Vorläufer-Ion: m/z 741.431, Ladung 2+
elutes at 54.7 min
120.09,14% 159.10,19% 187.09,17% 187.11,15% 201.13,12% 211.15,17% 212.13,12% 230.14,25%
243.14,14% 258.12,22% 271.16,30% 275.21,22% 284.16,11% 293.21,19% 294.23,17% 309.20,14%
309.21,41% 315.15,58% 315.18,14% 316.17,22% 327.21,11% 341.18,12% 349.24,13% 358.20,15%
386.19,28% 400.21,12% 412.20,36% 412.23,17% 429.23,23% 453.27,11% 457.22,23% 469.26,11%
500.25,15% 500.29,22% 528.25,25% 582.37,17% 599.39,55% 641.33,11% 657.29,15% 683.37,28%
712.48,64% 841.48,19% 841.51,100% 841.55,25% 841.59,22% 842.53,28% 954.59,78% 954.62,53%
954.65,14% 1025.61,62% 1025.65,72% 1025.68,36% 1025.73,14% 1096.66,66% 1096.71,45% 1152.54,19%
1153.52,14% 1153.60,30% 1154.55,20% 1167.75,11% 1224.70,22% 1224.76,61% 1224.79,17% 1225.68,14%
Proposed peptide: AWGAAAIELPLLTR [confident, 99%]
Chemical formula: C69H112N18O18 | Monoisotopic mass: 1480.8402 Da | Cleavages seen: 8 of 13 | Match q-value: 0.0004 | Observed mass: 1480.847 Da | Order not shown by the fragments: A1-W2, P10-R14
Explained peaks:
  230.14 a2
  258.12 b2
  315.15 b3
  386.19 b4
  429.23 a5
  453.27 internal IELP
  457.22 b5
  528.25 b6
  582.37 y5-NH3
  599.39 y5
  641.33 b7
  712.48 y6
  841.51 y7
  954.59 y8
  1025.65 y9
  1096.66 y10
  1167.75 y11
  1224.76 y12

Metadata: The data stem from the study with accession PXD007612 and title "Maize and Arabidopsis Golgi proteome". The study covers Arabidopsis thaliana and Zea mays. Enzyme used for proteolysis: trypsin. MS/MS acquired on TripleTOF 5600.